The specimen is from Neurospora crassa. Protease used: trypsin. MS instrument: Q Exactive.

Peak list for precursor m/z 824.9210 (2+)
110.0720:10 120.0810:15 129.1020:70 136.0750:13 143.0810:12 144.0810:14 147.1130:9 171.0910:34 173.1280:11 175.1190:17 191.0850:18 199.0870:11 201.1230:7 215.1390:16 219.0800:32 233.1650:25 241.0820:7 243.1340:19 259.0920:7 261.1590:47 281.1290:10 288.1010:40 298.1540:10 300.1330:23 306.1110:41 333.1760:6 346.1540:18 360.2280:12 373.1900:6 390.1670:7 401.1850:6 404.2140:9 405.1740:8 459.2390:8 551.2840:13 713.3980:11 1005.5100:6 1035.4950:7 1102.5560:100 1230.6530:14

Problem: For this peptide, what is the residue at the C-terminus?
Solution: Residue: arginine (R).

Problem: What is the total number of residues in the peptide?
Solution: Its length is 13 residues.

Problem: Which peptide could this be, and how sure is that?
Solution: SMSIKPYEIYVYR, very strong

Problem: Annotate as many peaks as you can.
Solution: 175.12 y1, 713.40 y5, 1005.51 y7, 1102.56 y8, 1230.65 y9, 219.08 b2, 306.11 b3, 288.10 b3-H2O, 401.19 b4-H2O, 191.09 a2, 173.13 SI-CO internal, 201.12 SI internal, 215.14 EI-CO internal, 243.13 EI internal, 390.17 PYE internal, 136.08 immonium Y

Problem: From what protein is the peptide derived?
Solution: Cation-transporting ATPase 4 (NCU04898, Q7S1D7), residues 252 to 264.